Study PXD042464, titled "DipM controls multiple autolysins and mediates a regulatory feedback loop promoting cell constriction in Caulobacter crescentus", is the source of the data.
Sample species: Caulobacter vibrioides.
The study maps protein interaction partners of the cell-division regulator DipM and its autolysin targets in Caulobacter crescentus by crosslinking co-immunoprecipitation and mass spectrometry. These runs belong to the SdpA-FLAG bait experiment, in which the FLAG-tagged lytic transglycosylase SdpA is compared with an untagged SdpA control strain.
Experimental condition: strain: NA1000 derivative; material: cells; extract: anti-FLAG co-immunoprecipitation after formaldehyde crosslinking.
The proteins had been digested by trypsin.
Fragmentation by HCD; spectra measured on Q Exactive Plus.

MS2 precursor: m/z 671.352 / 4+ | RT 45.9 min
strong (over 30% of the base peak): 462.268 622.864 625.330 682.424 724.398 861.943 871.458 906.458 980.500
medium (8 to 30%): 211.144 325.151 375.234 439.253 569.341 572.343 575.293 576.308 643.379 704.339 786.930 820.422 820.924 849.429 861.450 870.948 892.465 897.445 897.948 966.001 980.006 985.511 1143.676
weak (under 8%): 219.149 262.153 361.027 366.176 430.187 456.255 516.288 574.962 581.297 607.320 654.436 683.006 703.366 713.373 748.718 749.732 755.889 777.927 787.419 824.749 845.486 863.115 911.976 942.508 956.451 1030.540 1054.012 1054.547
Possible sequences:
#1 PLLDHHFTPRPGAAETAFVYSISR (99%)
PTMs: none; Chemical formula: C123H184N34O34; Calculated mass: 2681.3714 Da; Backbone bonds with an ion: 15 of 23; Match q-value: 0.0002; Source protein: Soluble lytic murein transglycosylase SdpA (sdpA, A0A0H3C7P1); Protein positions: 514-537; Species: Caulobacter vibrioides; Termini: one end was not made by the enzyme; Residues the ladder does not order: P1-L2, L3-D4, P9-A14, S23-R24
Annotated peaks: 211.14 is b(2), 262.15 is y(2), 366.18 is int LDH, 375.23 is y(3), 439.25 is b(4), 462.27 is y(4), 576.31 is b(5), 607.32 is y(5)-H2O, 625.33 is y(5), 713.37 is b(6), 724.40 is y(6), 748.72 is y(20)+++, 755.89 is b(14)++, 820.42 is b(15)++, 824.75 is y(22)+++, 861.45 is y(16)++, 861.94 is b(16)-H2O++, 870.95 is b(16)++, 871.46 is y(7), 897.45 is b(17)-H2O++, 897.95 is b(17)-NH3++, 906.46 is b(17)++, 911.98 is y(17)++, 942.51 is y(8), 980.01 is b(18)++, 980.50 is b(18)++ isotope, 985.51 is y(18)++